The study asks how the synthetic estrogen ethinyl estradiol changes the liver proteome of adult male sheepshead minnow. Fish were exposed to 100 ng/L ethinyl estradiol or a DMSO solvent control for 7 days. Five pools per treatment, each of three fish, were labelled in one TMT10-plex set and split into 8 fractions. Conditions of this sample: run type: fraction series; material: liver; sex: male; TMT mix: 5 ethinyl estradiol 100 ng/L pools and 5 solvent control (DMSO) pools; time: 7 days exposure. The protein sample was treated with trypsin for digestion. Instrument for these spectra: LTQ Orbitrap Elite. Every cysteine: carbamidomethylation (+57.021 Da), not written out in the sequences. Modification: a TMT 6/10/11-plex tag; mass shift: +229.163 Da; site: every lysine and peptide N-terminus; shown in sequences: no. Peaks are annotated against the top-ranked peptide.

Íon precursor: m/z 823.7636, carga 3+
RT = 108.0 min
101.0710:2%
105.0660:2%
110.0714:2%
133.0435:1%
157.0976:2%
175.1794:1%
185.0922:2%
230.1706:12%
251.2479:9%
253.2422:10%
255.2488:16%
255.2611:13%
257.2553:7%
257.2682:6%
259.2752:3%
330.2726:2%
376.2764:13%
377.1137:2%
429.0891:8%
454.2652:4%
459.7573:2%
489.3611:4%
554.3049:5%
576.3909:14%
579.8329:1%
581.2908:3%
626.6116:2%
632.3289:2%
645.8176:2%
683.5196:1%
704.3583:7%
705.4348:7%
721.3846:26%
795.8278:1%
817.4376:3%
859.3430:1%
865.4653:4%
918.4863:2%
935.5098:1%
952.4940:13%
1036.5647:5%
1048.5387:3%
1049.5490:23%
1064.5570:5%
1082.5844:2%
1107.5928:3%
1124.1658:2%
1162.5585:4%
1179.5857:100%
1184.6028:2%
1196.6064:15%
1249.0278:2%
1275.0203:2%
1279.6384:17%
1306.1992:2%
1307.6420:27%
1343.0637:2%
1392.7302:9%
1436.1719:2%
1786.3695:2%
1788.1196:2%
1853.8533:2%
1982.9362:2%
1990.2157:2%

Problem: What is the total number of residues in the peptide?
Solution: The peptide has 17 residues.

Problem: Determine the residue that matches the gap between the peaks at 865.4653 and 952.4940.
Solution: The observed gap, 87.0287, agrees with the residue mass of serine (S), 87.0320.

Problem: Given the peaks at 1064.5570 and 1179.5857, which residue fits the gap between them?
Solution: The difference is 115.0287, which corresponds to aspartate (D), residue mass 115.0269.

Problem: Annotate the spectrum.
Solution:
376.2764: y1 +K
489.3611: y2 +L
576.3909: y3 +S
705.4348: y4 +E
865.4653: y5 +C
952.4940: y6 +S
1049.5490: y7 +P
721.3846: b4
935.5098: b6 +LT
1064.5570: b7 +E
1179.5857: b8 +D
1307.6420: b9 +Q
704.3583: b4-17
817.4376: b5-17
918.4863: b6-17
1162.5585: b8-17
581.2908: b8-18(2+)
645.8176: b9-17(2+)
1036.5647: a7
157.0976: PS-28 internal
185.0922: PS internal
377.1137: SCE internal
101.0710: immonium Q
133.0435: immonium C(cam)
230.1706: whole tag

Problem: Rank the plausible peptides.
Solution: RYGDLTEDQLPSCESLK
Reliability: 99%

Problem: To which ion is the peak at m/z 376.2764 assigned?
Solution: At m/z 376.2764 the ion is y1, which denotes the last residue (K), charge 1+.

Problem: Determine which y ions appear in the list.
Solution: y1, y2, y3, y4, y5, y6 and y7.